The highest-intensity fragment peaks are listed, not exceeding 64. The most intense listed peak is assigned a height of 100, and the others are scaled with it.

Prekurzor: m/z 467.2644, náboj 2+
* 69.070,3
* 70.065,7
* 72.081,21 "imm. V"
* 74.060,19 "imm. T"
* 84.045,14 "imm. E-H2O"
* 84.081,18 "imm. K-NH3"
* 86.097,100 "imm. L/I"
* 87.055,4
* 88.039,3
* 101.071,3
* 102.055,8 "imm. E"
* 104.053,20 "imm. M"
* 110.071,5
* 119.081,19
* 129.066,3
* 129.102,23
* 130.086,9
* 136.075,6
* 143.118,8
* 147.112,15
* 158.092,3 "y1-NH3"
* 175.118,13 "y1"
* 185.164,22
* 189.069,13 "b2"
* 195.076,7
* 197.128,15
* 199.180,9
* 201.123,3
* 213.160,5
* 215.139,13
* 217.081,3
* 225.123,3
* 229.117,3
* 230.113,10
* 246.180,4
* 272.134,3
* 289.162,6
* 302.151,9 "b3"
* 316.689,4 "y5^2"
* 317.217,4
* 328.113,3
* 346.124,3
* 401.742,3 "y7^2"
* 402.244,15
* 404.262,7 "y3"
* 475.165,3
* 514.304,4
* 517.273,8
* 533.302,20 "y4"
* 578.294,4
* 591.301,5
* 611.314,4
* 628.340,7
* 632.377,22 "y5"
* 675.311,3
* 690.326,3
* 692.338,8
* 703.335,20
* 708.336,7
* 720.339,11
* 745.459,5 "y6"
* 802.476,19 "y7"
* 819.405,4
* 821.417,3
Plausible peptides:
1) MGLVETKR [99%]
Modified residues: none
Error: +3.1 ppm
Bond coverage: 6 of 7
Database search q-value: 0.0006
Source protein: AUH (MEDL_12430, A0A8S3QPT5)
Taxon: Mytilus edulis
Measured neutral mass: 932.514 Da
Order taken from the database: T6-K7

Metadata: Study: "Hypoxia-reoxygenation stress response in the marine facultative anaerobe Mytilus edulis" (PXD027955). Sample organism: Mytilus edulis. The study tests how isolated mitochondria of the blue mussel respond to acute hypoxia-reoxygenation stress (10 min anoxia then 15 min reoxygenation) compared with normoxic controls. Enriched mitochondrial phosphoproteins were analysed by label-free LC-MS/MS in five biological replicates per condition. Protein cleavage by trypsin. Acquired on Q Exactive.